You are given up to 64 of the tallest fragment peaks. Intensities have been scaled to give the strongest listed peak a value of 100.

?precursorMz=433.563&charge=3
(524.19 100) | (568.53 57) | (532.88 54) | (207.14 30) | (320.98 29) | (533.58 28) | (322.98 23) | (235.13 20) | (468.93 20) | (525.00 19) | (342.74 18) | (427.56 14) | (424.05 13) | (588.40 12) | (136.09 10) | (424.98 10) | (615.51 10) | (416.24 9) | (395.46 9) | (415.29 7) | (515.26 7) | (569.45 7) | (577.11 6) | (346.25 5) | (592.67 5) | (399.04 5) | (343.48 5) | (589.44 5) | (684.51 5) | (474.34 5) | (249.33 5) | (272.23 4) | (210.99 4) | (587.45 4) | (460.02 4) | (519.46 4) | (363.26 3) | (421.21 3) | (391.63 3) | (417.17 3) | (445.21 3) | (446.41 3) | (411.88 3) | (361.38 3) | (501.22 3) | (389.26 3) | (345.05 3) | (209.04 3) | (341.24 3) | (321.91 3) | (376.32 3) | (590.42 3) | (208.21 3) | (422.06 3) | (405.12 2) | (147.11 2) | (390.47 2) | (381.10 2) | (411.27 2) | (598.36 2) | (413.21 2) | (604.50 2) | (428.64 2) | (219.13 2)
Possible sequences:
1) YAQDHPILVDK (prob. 99%)
Molecular formula: C59H91N15O18
Monoisotopic mass: 1297.6667 Da
Matched intensity: 38%
Cleavages seen: 7 of 10
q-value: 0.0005
Measured neutral mass: 1297.667 Da
Annotation:
568.53  y10 2+
532.88  y9 2+
207.14  a2
235.13  b2
468.93  y8 2+
342.74  y6 2+
427.56  parent-H2O 3+
136.09  imm. Y
684.51  y6
474.34  y4
587.45  y5
363.26  b3
147.11  y1

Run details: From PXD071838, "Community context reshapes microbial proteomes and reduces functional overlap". The sample was digested using trypsin. Ions fragmented via CID. Low-resolution MS/MS; allow 0.5 m/z on fragment masses.